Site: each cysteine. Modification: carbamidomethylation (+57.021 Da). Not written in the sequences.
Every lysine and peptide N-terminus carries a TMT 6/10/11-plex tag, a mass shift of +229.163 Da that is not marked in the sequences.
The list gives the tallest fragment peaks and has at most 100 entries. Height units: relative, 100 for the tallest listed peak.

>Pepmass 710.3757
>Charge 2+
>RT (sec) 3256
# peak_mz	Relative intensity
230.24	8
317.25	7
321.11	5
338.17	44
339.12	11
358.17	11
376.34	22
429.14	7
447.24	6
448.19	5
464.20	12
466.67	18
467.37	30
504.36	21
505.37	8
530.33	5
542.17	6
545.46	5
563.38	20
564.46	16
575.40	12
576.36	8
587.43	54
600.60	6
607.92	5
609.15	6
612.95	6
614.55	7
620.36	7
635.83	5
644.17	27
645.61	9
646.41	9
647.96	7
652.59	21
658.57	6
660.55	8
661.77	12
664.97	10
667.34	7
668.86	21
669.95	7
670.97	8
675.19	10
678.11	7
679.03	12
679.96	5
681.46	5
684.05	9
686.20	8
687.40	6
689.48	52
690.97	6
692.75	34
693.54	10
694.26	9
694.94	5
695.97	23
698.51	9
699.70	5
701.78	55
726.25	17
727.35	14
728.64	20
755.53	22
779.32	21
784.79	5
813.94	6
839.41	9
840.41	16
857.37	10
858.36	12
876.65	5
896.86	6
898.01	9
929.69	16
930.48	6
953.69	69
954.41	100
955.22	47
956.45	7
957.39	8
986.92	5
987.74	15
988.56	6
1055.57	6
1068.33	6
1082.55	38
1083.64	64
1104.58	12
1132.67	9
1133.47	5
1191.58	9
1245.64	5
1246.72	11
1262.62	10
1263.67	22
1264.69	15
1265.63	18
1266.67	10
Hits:
#1 SFVYINEYR (0.99)
PTMs: only the fixed ones
Chemical formula: C64[13C]4H99N14[15N]O18
Theoretical neutral mass: 1418.7397 Da
Mass error: -2.0 ppm
Cleavages seen: 8 of 8
Taxon: Mus musculus
Peak labels:
  953.69 b6
  701.78 prec-H2O^2
  338.17 y2
  1082.55 b7
  467.37 y3
  563.38 b3
  726.25 b4
  840.41 y6-NH3
  464.20 b2
  857.37 y6
  839.41 b5
  694.26 y5
  317.25 b1
  321.11 y2-NH3
  1245.64 b8
  545.46 b3-H2O

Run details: The analysed material came from Mus musculus. Enzymatic digestion was performed using trypsin. Spectra were recorded on Orbitrap Eclipse using CID fragmentation. Low-resolution MS/MS; allow 0.5 m/z on fragment masses.